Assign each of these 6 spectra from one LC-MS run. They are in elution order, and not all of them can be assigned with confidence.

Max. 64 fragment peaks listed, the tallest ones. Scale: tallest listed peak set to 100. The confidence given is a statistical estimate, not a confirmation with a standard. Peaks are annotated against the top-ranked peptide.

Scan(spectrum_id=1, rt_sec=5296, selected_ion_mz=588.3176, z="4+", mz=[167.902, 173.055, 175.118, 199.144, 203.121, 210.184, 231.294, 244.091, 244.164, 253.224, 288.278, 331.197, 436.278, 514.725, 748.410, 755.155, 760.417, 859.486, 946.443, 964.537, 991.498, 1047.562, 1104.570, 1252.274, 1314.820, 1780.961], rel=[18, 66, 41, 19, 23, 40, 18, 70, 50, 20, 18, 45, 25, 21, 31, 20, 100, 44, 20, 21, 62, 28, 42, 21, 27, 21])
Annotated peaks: 244.164 = y2; 331.197 = y3; 760.417 = y8; 859.486 = y9; 1047.562 = y11; 173.055 = b2; 244.091 = b3; 991.498 = b11; 1104.570 = b12; 199.144 = int. VV
Proposed peptides:
1. DGAILANHAAGIVVGMVGTATVSPK picked at isotope +1, probability 0.90

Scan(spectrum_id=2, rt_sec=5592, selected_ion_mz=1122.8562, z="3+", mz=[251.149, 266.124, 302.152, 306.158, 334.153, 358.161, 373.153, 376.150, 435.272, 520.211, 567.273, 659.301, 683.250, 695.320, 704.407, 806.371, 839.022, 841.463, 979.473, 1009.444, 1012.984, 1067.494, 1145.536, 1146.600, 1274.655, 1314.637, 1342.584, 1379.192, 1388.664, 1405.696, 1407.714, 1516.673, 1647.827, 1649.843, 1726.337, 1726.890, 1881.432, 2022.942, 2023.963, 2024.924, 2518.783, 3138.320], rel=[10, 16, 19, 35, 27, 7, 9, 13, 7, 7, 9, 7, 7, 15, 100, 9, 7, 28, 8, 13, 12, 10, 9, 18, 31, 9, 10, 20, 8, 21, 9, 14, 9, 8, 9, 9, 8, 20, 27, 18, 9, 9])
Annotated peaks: 435.272 = y3; 704.407 = y6; 841.463 = y7; 1146.600 = y10; 1274.655 = y12; 1405.696 = y13; 1647.827 = y15; 2022.942 = y18; 334.153 = b2; 520.211 = b4; 1342.584 = b11; 1388.664 = y13-NH3; 1067.494 = y19-NH3(2+); 306.158 = a2; 251.149 = int. IH; 266.124 = int. HQ; 358.161 = int. DLE; 376.150 = int. PYD
Proposed peptides:
1. FWADQGC[Carbamidomethyl]VIHQPYDLEMGAGTFHPATFLR picked at isotope +2, probability 0.90

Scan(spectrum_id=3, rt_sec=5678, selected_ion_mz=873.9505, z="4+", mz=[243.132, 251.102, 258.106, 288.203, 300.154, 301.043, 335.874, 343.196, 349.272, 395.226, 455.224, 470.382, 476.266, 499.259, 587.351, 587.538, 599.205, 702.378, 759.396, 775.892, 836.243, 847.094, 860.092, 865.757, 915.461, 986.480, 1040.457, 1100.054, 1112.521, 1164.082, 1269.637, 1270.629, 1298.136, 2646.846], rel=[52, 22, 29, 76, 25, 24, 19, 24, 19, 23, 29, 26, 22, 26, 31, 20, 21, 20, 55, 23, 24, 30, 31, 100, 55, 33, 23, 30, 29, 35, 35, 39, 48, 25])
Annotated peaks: 288.203 = y2; 587.351 = y5; 702.378 = y6; 759.396 = y7; 499.259 = y9(2+); 1112.521 = y10; 986.480 = y18(2+); 1269.637 = y24(2+); 1298.136 = y25(2+); 865.757 = y25(3+); 243.132 = b2; 395.226 = b4-H2O; 258.106 = int. AEG; 300.154 = int. EGI
Proposed peptides:
1. ELLGLAEGIGPDGALLVRPSSAFDDTHGDAVEIR picked at isotope +2, probability 0.90

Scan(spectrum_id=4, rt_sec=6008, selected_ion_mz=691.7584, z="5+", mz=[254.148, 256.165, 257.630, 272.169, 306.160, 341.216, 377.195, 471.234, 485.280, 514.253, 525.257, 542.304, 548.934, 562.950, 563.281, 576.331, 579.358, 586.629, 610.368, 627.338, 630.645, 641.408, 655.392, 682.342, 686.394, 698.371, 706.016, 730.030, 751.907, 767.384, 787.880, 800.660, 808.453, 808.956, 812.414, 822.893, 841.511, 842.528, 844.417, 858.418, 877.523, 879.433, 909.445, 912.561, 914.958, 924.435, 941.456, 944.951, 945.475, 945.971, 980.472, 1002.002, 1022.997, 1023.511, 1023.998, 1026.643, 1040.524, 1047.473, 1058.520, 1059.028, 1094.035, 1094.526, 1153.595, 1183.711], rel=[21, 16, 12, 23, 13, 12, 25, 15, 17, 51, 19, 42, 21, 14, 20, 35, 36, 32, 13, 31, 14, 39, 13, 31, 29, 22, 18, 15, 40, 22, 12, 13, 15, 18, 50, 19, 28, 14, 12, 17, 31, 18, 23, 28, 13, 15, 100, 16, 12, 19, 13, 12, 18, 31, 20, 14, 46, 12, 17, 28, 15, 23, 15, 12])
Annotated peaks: 306.160 = y2; 377.195 = y3; 514.253 = y4; 257.630 = y4(2+); 627.338 = y5; 698.371 = y6; 812.414 = y7; 941.456 = y8; 471.234 = y8(2+); 1040.524 = y9; 1153.595 = y10; 256.165 = b3; 610.368 = b6; 914.958 = b17(2+); 767.384 = b21(3+); 924.435 = y8-NH3; 1023.511 = y9-NH3; 1002.002 = y17-H2O(2+); 341.216 = int. LNL
Proposed peptides:
1. IAAPTRPISADTTHMHQLMLNLVENALHAMR picked at isotope +2, probability 0.90

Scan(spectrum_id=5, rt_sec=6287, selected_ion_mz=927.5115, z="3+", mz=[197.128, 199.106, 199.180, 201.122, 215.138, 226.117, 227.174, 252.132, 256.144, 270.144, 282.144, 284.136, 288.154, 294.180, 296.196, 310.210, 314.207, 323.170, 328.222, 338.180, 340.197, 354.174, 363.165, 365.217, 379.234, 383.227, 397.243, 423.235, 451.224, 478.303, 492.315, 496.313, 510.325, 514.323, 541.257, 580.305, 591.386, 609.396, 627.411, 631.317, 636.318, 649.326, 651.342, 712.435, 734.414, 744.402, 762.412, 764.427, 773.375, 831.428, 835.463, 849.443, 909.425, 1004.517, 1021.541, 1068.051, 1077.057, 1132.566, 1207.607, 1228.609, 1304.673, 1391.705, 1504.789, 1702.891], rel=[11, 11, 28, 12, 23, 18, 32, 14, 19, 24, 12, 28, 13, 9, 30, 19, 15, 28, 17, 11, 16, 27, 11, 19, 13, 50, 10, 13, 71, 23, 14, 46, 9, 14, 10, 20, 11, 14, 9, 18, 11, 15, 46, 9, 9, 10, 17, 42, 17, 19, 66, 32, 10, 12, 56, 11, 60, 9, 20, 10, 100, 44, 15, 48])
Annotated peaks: 338.180 = y2; 580.305 = y4; 651.342 = y5; 764.427 = y6; 835.463 = y7; 1021.541 = y8; 1304.673 = y10; 1391.705 = y11; 1504.789 = y12; 1702.891 = y14; 1077.057 = y19(2+); 227.174 = b2; 314.207 = b3; 514.323 = b5; 627.411 = b6; 282.144 = y4-NH3(2+); 1004.517 = y8-NH3; 1068.051 = y19-H2O(2+); 296.196 = b3-H2O; 496.313 = b5-H2O; 609.396 = b6-H2O; 199.180 = a2; 197.128 = int. TL-H2O; 199.106 = int. PT; 201.122 = int. LS; 215.138 = int. TL; 226.117 = int. QP; 252.132 = int. PPG; 256.144 = int. PW-CO; 270.144 = int. SVT-H2O; 284.136 = int. PW; 288.154 = int. SVT; 323.170 = int. PPGA; 354.174 = int. PGAQ; 365.217 = int. LPPG; 541.257 = int. PWWA
Proposed peptides:
1. LLSVTLPPGAQPTLSPWWAIAEIYR picked at isotope +1, probability 0.99

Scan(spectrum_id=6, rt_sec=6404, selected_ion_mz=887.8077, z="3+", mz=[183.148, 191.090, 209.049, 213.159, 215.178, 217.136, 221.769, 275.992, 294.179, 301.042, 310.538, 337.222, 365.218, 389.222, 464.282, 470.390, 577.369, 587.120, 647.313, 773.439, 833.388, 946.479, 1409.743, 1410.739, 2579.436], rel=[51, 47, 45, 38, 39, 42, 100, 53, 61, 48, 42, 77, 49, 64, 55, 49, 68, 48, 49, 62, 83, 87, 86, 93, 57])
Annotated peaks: 647.313 = y5; 833.388 = y6; 946.479 = y7; 1409.743 = y12; 389.222 = b3; 365.218 = int. PGPL; 464.282 = int. PGPLV; 577.369 = int. PGPLVL; 1410.739 = y12 isotope
Proposed peptides:
1. QFLM[Oxidation]ASVPTIFPGPLVLWAWNEK picked at isotope +1, probability 0.60
2. something unlisted, probability 0.40

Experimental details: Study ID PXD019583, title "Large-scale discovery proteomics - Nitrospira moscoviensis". The sample was prepared from Nitrospira moscoviensis. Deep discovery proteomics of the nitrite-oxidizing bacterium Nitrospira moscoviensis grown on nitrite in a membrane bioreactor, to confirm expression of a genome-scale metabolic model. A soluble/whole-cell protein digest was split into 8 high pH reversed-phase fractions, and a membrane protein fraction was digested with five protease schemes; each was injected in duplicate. Soluble proteins: bead/sonication lysis, TCA precipitation, urea, DTT/IAM, trypsin, high pH RP fractionation (8 fractions). Membranes: French press, ultracentrifugation, DDM solubilisation, LysC/trypsin/chymotrypsin digests, Oasis HLB. Nano-LC DDA on Q Exactive Plus, duplicate injections. The sample: run type: fraction series; strain: M-1; genome: NZ_CP011801.1; material: cells; medium: NOB mineral salts medium with nitrite; setting: membrane bioreactor, steady state; extract: soluble protein fraction, high pH reversed-phase fractionated; fraction: high pH fraction 8. The enzyme used for digestion was trypsin.